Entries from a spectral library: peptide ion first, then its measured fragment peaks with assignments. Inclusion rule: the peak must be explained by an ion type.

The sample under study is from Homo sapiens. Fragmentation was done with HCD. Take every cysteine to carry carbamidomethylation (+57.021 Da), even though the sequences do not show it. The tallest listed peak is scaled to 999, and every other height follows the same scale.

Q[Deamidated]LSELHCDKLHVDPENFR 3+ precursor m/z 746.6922
    102.055 36 "a1"
    110.072 453 "immonium H"
    120.081 218 "immonium F"
    158.092 27 "y1-17"
    173.129 45 "internal LS-28"
    175.119 111 "y1"
    199.071 91 "internal SE-18"
    201.124 34 "internal LS"
    209.140 70 "internal HV-28"
    215.139 95 "a2"
    217.082 56 "internal SE"
    223.155 31 "internal LH-28"
    225.123 57 "b2-18"
    237.135 58 "internal HV"
    243.133 119 "b2"
    251.150 82 "internal LH"
    298.096 48 "internal HC"
    312.155 214 "b3-18"
    330.166 56 "b3"
    341.145 28 "internal PEN"
    352.161 36 "internal HVD"
    413.123 36 "internal HCD"
    436.231 82 "y3"
    441.198 115 "b4-18"
    459.207 41 "b4"
    507.244 57 "y8^2+"
    541.217 31 "internal HCDK"
    645.300 51 "y5-17"
    662.325 999 "y5"
    681.828 30 "b11^2+"
    709.351 38 "b6"
    765.359 59 "y12^2+"
    777.351 141 "y6"
    788.870 28 "b13^2+"
    833.888 56 "y13^2+"
    876.422 117 "y7"
    890.435 38 "y14^2+"
    1013.481 95 "y8"
Conf.: 0.99

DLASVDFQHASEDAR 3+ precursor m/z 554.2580
    101.071 80 "immonium Q"
    110.072 223 "immonium H"
    120.081 206 "immonium F"
    158.092 47 "y1-17"
    175.119 131 "y1"
    181.097 81 "y3^2+"
    201.123 999 "a2"
    229.118 253 "b2"
    246.156 511 "y2"
    302.134 74 "internal SVD"
    393.180 61 "y7^2+"
    577.256 99 "y5"
    648.294 197 "y6"
    773.359 93 "y14^2+"
    785.353 237 "y7"
    913.415 51 "y8"
Conf.: 0.99

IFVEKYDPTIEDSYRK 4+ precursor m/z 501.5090
    102.055 72 "immonium E"
    120.081 999 "immonium F"
    129.102 497 "y1-18"
    136.076 100 "immonium Y"
    147.113 29 "y1"
    171.113 49 "internal PT-28"
    181.097 35 "internal PT-18"
    187.144 109 "internal TI-28"
    199.108 50 "internal PT"
    201.123 83 "internal VE-28"
    215.139 52 "internal TI"
    219.149 177 "internal FV-28"
    229.118 32 "internal VE"
    233.165 644 "a2"
    247.144 72 "internal FV"
    261.160 129 "b2"
    277.158 56 "y4^2+"
    303.211 27 "y2"
    390.189 53 "y6-18^2+"
    407.194 58 "internal KYD"
    455.735 25 "y7^2+"
    466.276 39 "y3"
    553.309 201 "y4"
    554.786 94 "y9^2+"
    650.328 26 "y5-18"
    668.335 217 "y5"
    779.367 64 "y6-18"
    797.377 308 "y6"
    910.462 121 "y7"
    1011.505 48 "y8"
    1108.563 82 "y9"
Conf.: 0.99